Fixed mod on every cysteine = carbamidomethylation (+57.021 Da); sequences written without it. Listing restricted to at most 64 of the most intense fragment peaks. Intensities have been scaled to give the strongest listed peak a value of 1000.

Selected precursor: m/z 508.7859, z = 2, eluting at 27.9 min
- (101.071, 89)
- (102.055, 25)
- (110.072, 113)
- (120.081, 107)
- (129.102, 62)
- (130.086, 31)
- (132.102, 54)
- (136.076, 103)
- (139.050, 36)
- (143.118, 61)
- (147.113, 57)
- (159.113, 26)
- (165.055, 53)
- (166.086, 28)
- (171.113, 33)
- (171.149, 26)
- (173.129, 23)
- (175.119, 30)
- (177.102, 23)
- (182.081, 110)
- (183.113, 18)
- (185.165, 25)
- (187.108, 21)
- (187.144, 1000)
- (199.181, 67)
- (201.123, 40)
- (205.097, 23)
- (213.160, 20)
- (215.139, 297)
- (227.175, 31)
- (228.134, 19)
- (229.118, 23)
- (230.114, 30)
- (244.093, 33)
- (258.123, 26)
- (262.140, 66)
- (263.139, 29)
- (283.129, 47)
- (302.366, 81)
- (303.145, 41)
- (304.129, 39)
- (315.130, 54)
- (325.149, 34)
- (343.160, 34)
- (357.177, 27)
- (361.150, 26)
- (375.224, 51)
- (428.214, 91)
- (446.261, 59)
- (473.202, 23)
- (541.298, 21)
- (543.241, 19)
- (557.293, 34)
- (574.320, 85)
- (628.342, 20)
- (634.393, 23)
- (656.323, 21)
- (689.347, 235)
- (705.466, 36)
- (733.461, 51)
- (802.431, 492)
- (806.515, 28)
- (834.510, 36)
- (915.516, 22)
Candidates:
#1 TLIDQALDK	0.99
Formula: C44H77N11O16; Intensity explained: 64%; Backbone bonds with an ion: 8 of 8; Protein: Chaperone protein ClpB (clpB, A0AAN5PKD1); Position in protein: 62-70; Observed mass: 1015.557 Da; Residues whose order the peaks leave open: none
Labelled peaks: 101.071 (imm Q), 129.102 (y1-H2O), 130.086 (y1-NH3), 147.113 (y1), 187.144 (a2), 199.181 (internal LI-CO), 201.123 (internal ID-CO), 215.139 (b2), 227.175 (internal LI), 229.118 (internal ID), 244.093 (internal DQ), 262.140 (y2), 315.130 (internal DQA), 357.177 (internal IDQ), 375.224 (y3), 428.214 (internal IDQA), 446.261 (y4), 557.293 (y5-NH3), 574.320 (y5), 689.347 (y6), 802.431 (y7), 915.516 (y8)

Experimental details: The biological source of the sample is Legionella pneumophila. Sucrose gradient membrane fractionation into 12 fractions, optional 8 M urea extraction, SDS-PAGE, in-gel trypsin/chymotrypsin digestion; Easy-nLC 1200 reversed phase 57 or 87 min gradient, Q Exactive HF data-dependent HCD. Protein cleavage by trypsin. Fragmented by HCD.